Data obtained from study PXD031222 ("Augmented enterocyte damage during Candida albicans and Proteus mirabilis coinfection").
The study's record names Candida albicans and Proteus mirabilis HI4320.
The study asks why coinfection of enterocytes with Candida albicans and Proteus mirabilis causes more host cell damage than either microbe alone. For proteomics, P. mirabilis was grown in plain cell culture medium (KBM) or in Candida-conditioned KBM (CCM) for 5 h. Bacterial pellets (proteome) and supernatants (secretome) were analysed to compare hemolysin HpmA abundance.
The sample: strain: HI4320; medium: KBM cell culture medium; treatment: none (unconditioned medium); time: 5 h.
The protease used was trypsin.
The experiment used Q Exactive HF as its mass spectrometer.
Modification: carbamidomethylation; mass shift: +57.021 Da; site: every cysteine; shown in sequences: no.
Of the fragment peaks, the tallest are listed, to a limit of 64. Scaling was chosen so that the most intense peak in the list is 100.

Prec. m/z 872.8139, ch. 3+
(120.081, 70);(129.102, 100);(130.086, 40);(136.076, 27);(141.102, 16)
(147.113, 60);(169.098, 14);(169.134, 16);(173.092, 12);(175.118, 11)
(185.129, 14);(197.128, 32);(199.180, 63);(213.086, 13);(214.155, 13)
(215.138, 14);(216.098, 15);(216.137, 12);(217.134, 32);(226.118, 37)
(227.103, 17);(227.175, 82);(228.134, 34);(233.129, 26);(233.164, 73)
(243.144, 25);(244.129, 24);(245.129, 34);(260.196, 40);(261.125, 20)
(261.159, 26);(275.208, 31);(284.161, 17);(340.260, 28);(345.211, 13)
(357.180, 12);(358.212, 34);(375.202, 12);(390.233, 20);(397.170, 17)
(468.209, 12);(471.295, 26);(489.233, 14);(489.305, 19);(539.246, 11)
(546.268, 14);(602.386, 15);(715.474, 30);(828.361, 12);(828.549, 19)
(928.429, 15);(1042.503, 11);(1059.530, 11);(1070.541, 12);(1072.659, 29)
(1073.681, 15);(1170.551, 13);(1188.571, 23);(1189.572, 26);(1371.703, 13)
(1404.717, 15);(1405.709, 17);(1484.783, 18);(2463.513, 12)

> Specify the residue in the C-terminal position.
It is lysine (K).

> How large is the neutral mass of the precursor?
2615.420 Da. Working: subtract the proton mass 1.00728 from the m/z, then multiply by 3.

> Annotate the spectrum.
y1 (147.11) | y2 (275.21) | y3 (390.23) | y4 (489.31) | y5 (602.39) | y6 (715.47) | y7 (828.55) | y9 (1072.66) | b2 (261.16) | b3 (375.20) | b10 (1059.53) | b11 (1188.57) | y1-H2O (129.10) | y1-NH3 (130.09) | y4-H2O (471.30) | b4-H2O++ (243.14) | b10-NH3 (1042.50) | a2 (233.16) | ILL internal (340.26) | PFI internal (358.21) | Imm-F (120.08) | b11 M+1 (1189.57)

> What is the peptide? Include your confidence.
* FINKPETGTAELENPFILLVDKK	0.99

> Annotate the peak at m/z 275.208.
The peak at m/z 275.208 is the ion y2, which here means the last 2 residues (KK), charge 1+.

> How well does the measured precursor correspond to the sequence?
The m/z should be 872.8143 in theory, so the error is -0.5 ppm.

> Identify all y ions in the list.
y1, y2, y3, y4, y5, y6, y7 and y9.

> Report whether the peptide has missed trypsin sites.
Missed sites: 1, after K22.